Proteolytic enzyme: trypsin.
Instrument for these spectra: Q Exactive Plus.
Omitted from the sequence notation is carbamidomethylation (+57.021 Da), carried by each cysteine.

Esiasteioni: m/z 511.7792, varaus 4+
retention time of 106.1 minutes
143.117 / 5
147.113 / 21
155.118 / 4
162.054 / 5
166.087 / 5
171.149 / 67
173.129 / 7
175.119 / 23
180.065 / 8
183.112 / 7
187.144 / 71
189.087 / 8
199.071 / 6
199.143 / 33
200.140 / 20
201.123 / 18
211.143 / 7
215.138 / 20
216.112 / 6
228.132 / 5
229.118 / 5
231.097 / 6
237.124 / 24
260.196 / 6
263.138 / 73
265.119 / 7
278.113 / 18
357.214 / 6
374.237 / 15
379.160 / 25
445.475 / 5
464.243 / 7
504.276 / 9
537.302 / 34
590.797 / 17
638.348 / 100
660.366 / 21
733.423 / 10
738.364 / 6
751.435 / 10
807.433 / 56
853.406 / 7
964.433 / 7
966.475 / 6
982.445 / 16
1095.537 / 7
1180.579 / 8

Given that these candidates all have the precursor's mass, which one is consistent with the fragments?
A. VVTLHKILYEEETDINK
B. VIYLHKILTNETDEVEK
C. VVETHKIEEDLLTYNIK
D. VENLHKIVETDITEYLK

C
The b and y ions that match come to 3 for A, 2 for B, 9 for C and 3 for D.

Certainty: firm, 99%
Fragment ions:
  638.348 y5
  171.149 a2
  537.302 y4
  199.143 b2
  379.160 int(TYN)
  147.113 y1
  590.797 b10^2
  374.237 y3
  751.435 y6
  733.423 y6-18
  1180.579 b10
  260.196 y2
  357.214 y3-17